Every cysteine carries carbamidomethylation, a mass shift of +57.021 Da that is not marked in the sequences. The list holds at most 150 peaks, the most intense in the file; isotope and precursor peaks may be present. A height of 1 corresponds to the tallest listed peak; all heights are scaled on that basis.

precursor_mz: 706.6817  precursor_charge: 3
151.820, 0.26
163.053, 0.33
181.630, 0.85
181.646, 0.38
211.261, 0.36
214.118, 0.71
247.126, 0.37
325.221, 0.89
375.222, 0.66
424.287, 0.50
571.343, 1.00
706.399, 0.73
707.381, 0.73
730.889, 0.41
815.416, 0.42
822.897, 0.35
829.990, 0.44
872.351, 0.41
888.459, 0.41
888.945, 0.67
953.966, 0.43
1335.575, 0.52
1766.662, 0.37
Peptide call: VNEGEEPEHQAVDIPVKVE [highly likely, 90%]
Mods: none; Chemical formula: C91H144N24O34; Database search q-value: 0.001; Protein match: Silent chromatin protein ESC1 (ESC1, Q03661); Protein positions: 1544-1562; Organism: Saccharomyces cerevisiae; Peptide ends: one end was not made by the enzyme
Matched peaks: 247.126 -> y(2), 375.222 -> y(3), 571.343 -> y(5), 730.889 -> y(13)++, 214.118 -> b(2), 325.221 -> internal-PVK, 424.287 -> internal-PVKV

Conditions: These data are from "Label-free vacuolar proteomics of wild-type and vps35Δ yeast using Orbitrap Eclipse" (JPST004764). The sample derives from Saccharomyces cerevisiae. Sample details: strain: BY4741; material: isolated vacuoles; genotype: vps35 deletion; time: stationary phase. Peptides were produced with trypsin as the protease. Recorded with HCD fragmentation (instrument: Orbitrap Eclipse).